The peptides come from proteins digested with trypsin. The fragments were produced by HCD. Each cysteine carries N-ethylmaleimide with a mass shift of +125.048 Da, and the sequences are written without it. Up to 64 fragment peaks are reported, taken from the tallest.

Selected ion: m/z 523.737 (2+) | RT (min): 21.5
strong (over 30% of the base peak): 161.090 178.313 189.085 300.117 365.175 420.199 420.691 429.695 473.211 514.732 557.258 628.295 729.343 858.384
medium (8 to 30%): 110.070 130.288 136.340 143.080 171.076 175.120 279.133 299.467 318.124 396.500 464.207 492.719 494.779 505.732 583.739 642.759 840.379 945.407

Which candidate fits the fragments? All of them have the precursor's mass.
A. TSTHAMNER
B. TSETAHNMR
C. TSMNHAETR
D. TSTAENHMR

Best fit: B

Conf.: 0.99
Ions assigned: y1 at 175.120; y3 at 420.199; y4 at 557.258; y4 2+ at 279.133; y5 at 628.295; y6 at 729.343; y6 2+ at 365.175; y7 at 858.384; y7 2+ at 429.695; y8 at 945.407; y8 2+ at 473.211; b2 at 189.085; b3 at 318.124; y7-H2O at 840.379; y7-H2O 2+ at 420.691; y8-H2O 2+ at 464.207; b2-H2O at 171.076; b3-H2O at 300.117; a2 at 161.090; precursor-H2O 2+ at 514.732; immonium H at 110.070